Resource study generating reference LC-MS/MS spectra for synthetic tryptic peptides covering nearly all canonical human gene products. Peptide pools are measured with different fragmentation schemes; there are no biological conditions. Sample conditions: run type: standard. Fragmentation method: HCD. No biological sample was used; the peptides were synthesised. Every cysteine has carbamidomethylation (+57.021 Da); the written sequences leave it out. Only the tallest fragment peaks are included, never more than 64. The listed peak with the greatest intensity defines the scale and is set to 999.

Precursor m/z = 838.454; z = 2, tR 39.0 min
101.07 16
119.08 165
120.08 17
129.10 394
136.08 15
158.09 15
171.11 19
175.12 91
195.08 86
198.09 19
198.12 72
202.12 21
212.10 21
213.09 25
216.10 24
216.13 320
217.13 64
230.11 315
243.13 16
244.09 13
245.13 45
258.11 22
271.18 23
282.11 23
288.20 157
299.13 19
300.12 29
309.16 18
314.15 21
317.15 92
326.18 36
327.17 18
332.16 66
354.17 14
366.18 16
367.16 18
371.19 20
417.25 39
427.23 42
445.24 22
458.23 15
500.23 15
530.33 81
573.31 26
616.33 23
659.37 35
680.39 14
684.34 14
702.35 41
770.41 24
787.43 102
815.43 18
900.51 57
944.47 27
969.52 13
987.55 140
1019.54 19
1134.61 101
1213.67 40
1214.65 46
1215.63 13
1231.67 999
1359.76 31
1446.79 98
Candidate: TQSKPFSIQELELR - 99%
Molecular formula: C74H122N20O24
Monoisotopic mass: 1674.8941 Da
Share of listed intensity explained: 79%
Bonds covered: 12 of 13
Measured neutral mass: 1674.893 Da
Order not shown by the fragments: T1-Q2
Assigned peaks: 1231.67 is y(10); 216.13 is SK internal; 230.11 is b(2); 288.20 is y(2); 987.55 is y(8); 787.43 is y(6); 1134.61 is y(9); 1446.79 is y(12); 317.15 is b(3); 175.12 is y(1); 530.33 is y(4); 198.12 is SK-H2O internal; 332.16 is PFS internal; 217.13 is PF-CO internal; 900.51 is y(7); 1214.65 is y(10)-NH3; 245.13 is PF internal; 427.23 is b(4)-H2O; 702.35 is PFSIQE internal; 1213.67 is y(10)-H2O; 417.25 is y(3); 659.37 is y(5); 1359.76 is y(11); 300.12 is b(3)-NH3; 573.31 is PFSIQ internal; 213.09 is b(2)-NH3; 770.41 is y(6)-NH3; 216.10 is QS internal; 616.33 is y(10) 2+; 271.18 is y(2)-NH3; 258.11 is QE internal; 445.24 is b(4); 314.15 is PFS-H2O internal; 202.12 is a(2); 212.10 is b(2)-H2O; 371.19 is IQE internal; 299.13 is b(3)-H2O; 198.09 is QS-H2O internal; 120.08 is Imm-F; 243.13 is EL internal; 101.07 is Imm-Q; 458.23 is SIQE internal; 500.23 is QELE internal; 158.09 is y(1)-NH3; 680.39 is y(11) 2+